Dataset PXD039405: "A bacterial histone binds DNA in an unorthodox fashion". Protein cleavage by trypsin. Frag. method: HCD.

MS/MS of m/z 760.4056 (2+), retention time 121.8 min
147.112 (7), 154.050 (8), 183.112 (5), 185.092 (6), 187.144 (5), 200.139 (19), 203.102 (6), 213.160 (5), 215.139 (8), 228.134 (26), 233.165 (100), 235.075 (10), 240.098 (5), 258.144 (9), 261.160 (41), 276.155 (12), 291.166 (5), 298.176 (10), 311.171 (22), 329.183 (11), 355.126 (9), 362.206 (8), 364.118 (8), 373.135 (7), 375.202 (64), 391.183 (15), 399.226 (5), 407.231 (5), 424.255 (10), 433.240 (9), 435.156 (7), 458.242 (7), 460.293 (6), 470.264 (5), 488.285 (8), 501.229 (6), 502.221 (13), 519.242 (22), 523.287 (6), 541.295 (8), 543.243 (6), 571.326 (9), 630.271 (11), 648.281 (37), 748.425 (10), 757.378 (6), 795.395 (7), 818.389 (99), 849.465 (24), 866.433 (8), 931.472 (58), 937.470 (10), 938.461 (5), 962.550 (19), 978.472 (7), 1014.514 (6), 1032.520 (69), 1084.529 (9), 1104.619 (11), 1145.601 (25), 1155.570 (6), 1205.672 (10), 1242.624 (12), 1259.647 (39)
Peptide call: FINLTLGIEQDEK
ID confidence: confident
PTMs: none
Precursor mass error: +2.4 ppm
Explained intensity: 72%
Backbone bonds with an ion: 10 of 12
Precursor neutral mass: 1518.797 Da
Marked peaks:
147.112 7 y1
154.050 8 unassigned
183.112 5 unassigned
185.092 6 unassigned
187.144 5 LT-CO internal
200.139 19 IN-CO internal
203.102 6 unassigned
213.160 5 unassigned
215.139 8 LT internal
228.134 26 IN internal
233.165 100 a2
235.075 10 unassigned
240.098 5 unassigned
258.144 9 y2-H2O
261.160 41 b2
276.155 12 y2
291.166 5 unassigned
298.176 10 unassigned
311.171 22 NLT-H2O internal
329.183 11 NLT internal
355.126 9 EQD-H2O internal
362.206 8 unassigned
364.118 8 unassigned
373.135 7 EQD internal
375.202 64 b3
391.183 15 y3
399.226 5 unassigned
407.231 5 unassigned
424.255 10 unassigned
433.240 9 unassigned
435.156 7 unassigned
458.242 7 unassigned
460.293 6 a4
470.264 5 unassigned
488.285 8 b4
501.229 6 y4-H2O
502.221 13 unassigned
519.242 22 y4
523.287 6 unassigned
541.295 8 unassigned
543.243 6 unassigned
571.326 9 b5-H2O
630.271 11 y5-H2O
648.281 37 y5
748.425 10 unassigned
757.378 6 unassigned
795.395 7 unassigned
818.389 99 y7
849.465 24 unassigned
866.433 8 unassigned
931.472 58 y8
937.470 10 unassigned
938.461 5 unassigned
962.550 19 unassigned
978.472 7 unassigned
1014.514 6 y9-H2O
1032.520 69 y9
1084.529 9 unassigned
1104.619 11 unassigned
1145.601 25 y10
1155.570 6 unassigned
1205.672 10 unassigned
1242.624 12 y11-NH3
1259.647 39 y11
Probable co-eluting peptide: TTLTAAITTTLAASGK (2+), giving b2 203.102, y3 291.166, y4 362.206, y5 433.240, y9 849.465, y10 962.550, y12 1104.619, y13 1205.672